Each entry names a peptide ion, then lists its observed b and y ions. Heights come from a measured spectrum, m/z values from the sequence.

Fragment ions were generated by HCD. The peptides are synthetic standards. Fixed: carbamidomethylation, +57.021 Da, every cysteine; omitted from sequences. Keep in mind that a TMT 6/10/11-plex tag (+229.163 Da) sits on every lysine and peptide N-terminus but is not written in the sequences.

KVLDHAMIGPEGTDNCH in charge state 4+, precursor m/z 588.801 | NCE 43
moz:156.077 | intensity:19 | ann:y1
moz:294.218 | intensity:2 | ann:b1^2
moz:316.107 | intensity:3 | ann:y2
moz:343.752 | intensity:3 | ann:b2^2
moz:351.227 | intensity:10 | ann:b5^3
moz:374.906 | intensity:1 | ann:b6^3
moz:400.294 | intensity:4 | ann:b3^2
moz:430.150 | intensity:2 | ann:y3
moz:457.807 | intensity:100 | ann:b4^2
moz:526.337 | intensity:28 | ann:b5^2
moz:545.177 | intensity:1 | ann:y4
moz:561.855 | intensity:13 | ann:b6^2
moz:587.428 | intensity:2 | ann:b1
moz:627.376 | intensity:2 | ann:b7^2
moz:703.246 | intensity:2 | ann:y6
moz:914.608 | intensity:3 | ann:b4

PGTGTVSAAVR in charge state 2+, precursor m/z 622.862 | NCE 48
moz:175.119 | intensity:100 | ann:y1
moz:274.187 | intensity:10 | ann:y2
moz:327.223 | intensity:1 | ann:b1
moz:345.224 | intensity:7 | ann:y3
moz:384.244 | intensity:10 | ann:b2
moz:416.262 | intensity:8 | ann:y4
moz:485.292 | intensity:12 | ann:b3
moz:503.294 | intensity:8 | ann:y5
moz:542.314 | intensity:17 | ann:b4
moz:602.362 | intensity:5 | ann:y6
moz:643.361 | intensity:34 | ann:b5
moz:703.410 | intensity:2 | ann:y7
moz:742.430 | intensity:12 | ann:b6
moz:760.431 | intensity:5 | ann:y8
moz:829.462 | intensity:16 | ann:b7
moz:861.479 | intensity:2 | ann:y9
moz:900.499 | intensity:10 | ann:b8
moz:918.500 | intensity:5 | ann:y10
moz:971.536 | intensity:5 | ann:b9

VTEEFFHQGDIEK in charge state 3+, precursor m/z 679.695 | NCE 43
moz:329.239 | intensity:28 | ann:b1
moz:376.276 | intensity:43 | ann:y1
moz:430.286 | intensity:13 | ann:b2
moz:505.318 | intensity:29 | ann:y2
moz:528.288 | intensity:3 | ann:y7^2
moz:559.329 | intensity:33 | ann:b3
moz:618.402 | intensity:26 | ann:y3
moz:624.317 | intensity:2 | ann:b8^2
moz:688.371 | intensity:100 | ann:b4
moz:710.341 | intensity:3 | ann:b10^2
moz:733.429 | intensity:7 | ann:y4
moz:790.451 | intensity:29 | ann:y5
moz:835.440 | intensity:64 | ann:b5
moz:918.509 | intensity:8 | ann:y6
moz:982.508 | intensity:22 | ann:b6
moz:1055.568 | intensity:2 | ann:y7

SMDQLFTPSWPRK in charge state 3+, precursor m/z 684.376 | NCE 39
moz:315.218 | intensity:21 | ann:y3^2
moz:317.202 | intensity:38 | ann:b1
moz:376.276 | intensity:70 | ann:y1
moz:408.258 | intensity:11 | ann:y4^2
moz:448.243 | intensity:19 | ann:b2
moz:451.774 | intensity:2 | ann:y5^2
moz:500.301 | intensity:40 | ann:y6^2
moz:532.377 | intensity:2 | ann:y2
moz:550.824 | intensity:13 | ann:y7^2
moz:563.270 | intensity:100 | ann:b3
moz:624.359 | intensity:14 | ann:y8^2
moz:629.430 | intensity:16 | ann:y3
moz:680.901 | intensity:10 | ann:y9^2
moz:691.328 | intensity:76 | ann:b4
moz:744.930 | intensity:29 | ann:y10^2
moz:802.443 | intensity:8 | ann:y11^2
moz:804.412 | intensity:51 | ann:b5
moz:815.509 | intensity:4 | ann:y4
moz:838.427 | intensity:4 | ann:b12^2
moz:867.964 | intensity:5 | ann:y12^2
moz:902.541 | intensity:5 | ann:y5
moz:951.481 | intensity:21 | ann:b6
moz:999.594 | intensity:38 | ann:y6
moz:1052.528 | intensity:11 | ann:b7
moz:1100.641 | intensity:12 | ann:y7
moz:1236.613 | intensity:3 | ann:b9
moz:1247.710 | intensity:11 | ann:y8
moz:1360.794 | intensity:2 | ann:y9

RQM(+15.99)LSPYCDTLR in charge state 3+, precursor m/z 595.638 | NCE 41
moz:175.119 | intensity:100 | ann:y1
moz:193.639 | intensity:14 | ann:b1^2
moz:257.669 | intensity:18 | ann:b2^2
moz:288.203 | intensity:13 | ann:y2
moz:331.186 | intensity:8 | ann:b3^2
moz:386.271 | intensity:18 | ann:b1
moz:387.728 | intensity:2 | ann:b4^2
moz:389.251 | intensity:98 | ann:y3
moz:414.189 | intensity:1 | ann:y6^2
moz:431.244 | intensity:15 | ann:b5^2
moz:462.716 | intensity:15 | ann:y7^2
moz:479.771 | intensity:1 | ann:b6^2
moz:504.278 | intensity:19 | ann:y4
moz:506.232 | intensity:1 | ann:y8^2
moz:514.330 | intensity:5 | ann:b2
moz:561.302 | intensity:10 | ann:b7^2
moz:661.365 | intensity:1 | ann:b3
moz:664.308 | intensity:56 | ann:y5
moz:698.831 | intensity:10 | ann:b9^2
moz:749.355 | intensity:2 | ann:b10^2
moz:827.372 | intensity:52 | ann:y6
moz:861.481 | intensity:2 | ann:b5
moz:924.424 | intensity:96 | ann:y7
moz:1011.456 | intensity:30 | ann:y8
moz:1124.541 | intensity:9 | ann:y9

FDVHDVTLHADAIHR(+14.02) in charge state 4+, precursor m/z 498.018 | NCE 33
moz:189.135 | intensity:17 | ann:y1
moz:326.194 | intensity:14 | ann:y2
moz:348.693 | intensity:3 | ann:y6^2
moz:364.700 | intensity:12 | ann:b4^2
moz:417.222 | intensity:24 | ann:y7^2
moz:422.214 | intensity:33 | ann:b5^2
moz:431.898 | intensity:9 | ann:b9^3
moz:439.278 | intensity:9 | ann:y3
moz:466.913 | intensity:26 | ann:y12^3
moz:471.748 | intensity:12 | ann:b6^2
moz:473.764 | intensity:6 | ann:y8^2
moz:492.266 | intensity:100 | ann:b2
moz:493.919 | intensity:18 | ann:b11^3
moz:499.936 | intensity:20 | ann:y13^3
moz:510.315 | intensity:23 | ann:y4
moz:517.598 | intensity:3 | ann:b12^3
moz:522.272 | intensity:23 | ann:b7^2
moz:573.823 | intensity:6 | ann:y10^2
moz:578.814 | intensity:10 | ann:b8^2
moz:591.334 | intensity:30 | ann:b3
moz:625.342 | intensity:32 | ann:y5
moz:631.336 | intensity:27 | ann:y11^2
moz:696.379 | intensity:32 | ann:y6
moz:699.865 | intensity:3 | ann:y12^2
moz:740.375 | intensity:4 | ann:b11^2
moz:775.894 | intensity:3 | ann:b12^2
moz:833.438 | intensity:10 | ann:y7

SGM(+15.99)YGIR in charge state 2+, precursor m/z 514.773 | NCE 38
moz:175.119 | intensity:100 | ann:y1
moz:288.203 | intensity:6 | ann:y2
moz:317.202 | intensity:9 | ann:b1
moz:345.224 | intensity:7 | ann:y3
moz:374.224 | intensity:9 | ann:b2
moz:508.288 | intensity:15 | ann:y4
moz:521.259 | intensity:24 | ann:b3
moz:684.322 | intensity:6 | ann:b4
moz:712.345 | intensity:2 | ann:y6
moz:741.344 | intensity:23 | ann:b5
moz:854.428 | intensity:5 | ann:b6